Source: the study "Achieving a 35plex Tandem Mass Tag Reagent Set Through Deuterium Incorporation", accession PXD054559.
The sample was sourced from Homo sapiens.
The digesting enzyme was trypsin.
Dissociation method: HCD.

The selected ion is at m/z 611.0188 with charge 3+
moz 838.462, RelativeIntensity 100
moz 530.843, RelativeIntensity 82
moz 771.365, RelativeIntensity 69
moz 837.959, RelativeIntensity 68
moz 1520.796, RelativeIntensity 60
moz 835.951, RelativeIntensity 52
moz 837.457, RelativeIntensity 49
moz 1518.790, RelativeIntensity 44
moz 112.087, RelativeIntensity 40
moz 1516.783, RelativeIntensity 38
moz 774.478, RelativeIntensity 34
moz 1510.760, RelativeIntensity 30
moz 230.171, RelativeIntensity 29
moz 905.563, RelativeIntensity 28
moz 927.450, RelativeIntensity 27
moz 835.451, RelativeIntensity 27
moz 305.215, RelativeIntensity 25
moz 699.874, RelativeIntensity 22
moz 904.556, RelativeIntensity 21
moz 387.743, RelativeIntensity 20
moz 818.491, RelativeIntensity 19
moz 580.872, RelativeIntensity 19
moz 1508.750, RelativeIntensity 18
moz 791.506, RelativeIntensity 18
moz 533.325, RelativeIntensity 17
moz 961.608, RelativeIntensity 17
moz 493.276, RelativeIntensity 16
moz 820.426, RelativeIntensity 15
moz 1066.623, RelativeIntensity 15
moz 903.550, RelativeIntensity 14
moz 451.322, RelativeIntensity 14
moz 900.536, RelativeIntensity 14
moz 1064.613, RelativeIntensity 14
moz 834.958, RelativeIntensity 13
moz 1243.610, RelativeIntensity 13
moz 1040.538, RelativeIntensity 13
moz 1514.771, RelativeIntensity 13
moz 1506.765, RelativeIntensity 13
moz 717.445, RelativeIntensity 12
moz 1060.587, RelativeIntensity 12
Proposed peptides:
  [+304.2071]-GMYDVGLPSRK[+304.2071] (0.99)
PTMs: a TMTpro tag on the N-terminus and a TMTpro tag on K11 | Chemical formula: C69[13C]14H137N17[15N]4O22S | Intensity explained: 32% | Cleavages seen: 6 of 10 | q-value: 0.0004 | Species: Homo sapiens | Measured neutral mass: 1830.035 Da | Residues the ladder does not order: G1-M2, Y3-D4, P8-R10
Peak labels: y(1) +K[+304.2071] = 451.322, y(4) +PSR = 791.506, y(6) +GL = 961.608, y(7)++ +V = 530.843, b(2) +[+304.2071]-GM = 493.276, b(4) +YD = 771.365, b(6) +VG = 927.450, b(7) +L = 1040.538, y(4)-NH3 = 774.478, y(4)-NH3++ = 387.743, imm. R-NH3 = 112.087, whole tag = 305.215